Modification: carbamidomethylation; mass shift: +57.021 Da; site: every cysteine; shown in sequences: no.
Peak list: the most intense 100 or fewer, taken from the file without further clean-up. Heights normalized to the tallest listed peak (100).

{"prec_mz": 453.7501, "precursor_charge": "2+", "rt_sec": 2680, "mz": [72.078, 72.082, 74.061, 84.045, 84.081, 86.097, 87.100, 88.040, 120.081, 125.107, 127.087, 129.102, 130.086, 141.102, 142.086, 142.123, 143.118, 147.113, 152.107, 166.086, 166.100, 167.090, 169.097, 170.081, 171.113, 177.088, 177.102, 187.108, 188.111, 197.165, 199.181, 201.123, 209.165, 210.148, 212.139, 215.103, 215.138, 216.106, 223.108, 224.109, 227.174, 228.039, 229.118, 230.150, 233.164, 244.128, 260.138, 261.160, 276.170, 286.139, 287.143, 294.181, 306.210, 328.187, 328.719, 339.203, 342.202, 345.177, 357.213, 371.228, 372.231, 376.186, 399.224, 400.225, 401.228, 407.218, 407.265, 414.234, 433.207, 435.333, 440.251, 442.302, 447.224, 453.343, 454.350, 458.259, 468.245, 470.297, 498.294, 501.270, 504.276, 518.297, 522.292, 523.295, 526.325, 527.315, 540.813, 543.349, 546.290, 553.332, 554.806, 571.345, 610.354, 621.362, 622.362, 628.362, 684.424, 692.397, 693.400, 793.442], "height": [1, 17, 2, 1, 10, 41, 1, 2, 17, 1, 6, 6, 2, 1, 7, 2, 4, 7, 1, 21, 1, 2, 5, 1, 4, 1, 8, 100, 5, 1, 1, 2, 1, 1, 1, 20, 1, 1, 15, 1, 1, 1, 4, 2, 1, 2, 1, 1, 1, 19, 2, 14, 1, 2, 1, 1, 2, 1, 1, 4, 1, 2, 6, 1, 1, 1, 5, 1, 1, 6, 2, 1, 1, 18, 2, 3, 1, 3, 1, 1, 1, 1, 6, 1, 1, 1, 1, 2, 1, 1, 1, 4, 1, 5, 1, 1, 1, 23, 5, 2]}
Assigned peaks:
- a2, 187.11
- immonium L/I, 86.10
- y6, 692.40
- b2, 215.10
- b3, 286.14
- immonium V, 72.08
- immonium F, 120.08
- y2, 294.18
- immonium K-NH3, 84.08
- y1, 147.11
- y4, 522.29
- int. AVDL, 399.22
- y1-H2O, 129.10
- y5, 621.36
- y6 iso1, 693.40
- a2 iso1, 188.11
- y3, 407.27
- int. VA, 171.11
- int. VA-CO, 143.12
- int. DL, 229.12
- a1, 88.04
- int. VDL, 328.19
- int. DLF, 376.19
- b3 iso1, 287.14
- int. DL-CO, 201.12
- y1-NH3, 130.09
- b2 iso1, 216.11
- y2-H2O, 276.17
- y5 iso1, 622.36
- int. LF-CO, 233.16
- immonium L/I iso1, 87.10
- y4 iso1, 523.30
- int. AVDL iso1, 400.23
- int. LF, 261.16
- y4-H2O, 504.28
Candidates, best first:
  DVAVDLFK (secure)
Molecular formula: C42H67N9O13; Monoisotopic mass: 905.4858 Da; Error: -0.2 ppm; Intensity explained: 70%; Backbone bonds with an ion: 6 of 7; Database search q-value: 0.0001; From protein: M28-family zinc peptidase (CCNA_03205, A0A0H3CE84); Residues: 249-256; Protein's organism: Caulobacter vibrioides; Neutral mass: 905.486 Da; Order not fixed by the main ion series: D1-V2

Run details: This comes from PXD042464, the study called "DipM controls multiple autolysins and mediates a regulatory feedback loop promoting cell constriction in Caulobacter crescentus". The material is from Caulobacter vibrioides. Experimental condition: strain: NA1000 derivative; material: cells; extract: anti-FLAG co-immunoprecipitation after formaldehyde crosslinking. The protease used was trypsin. Fragmentation was carried out by HCD, with Q Exactive Plus as the instrument.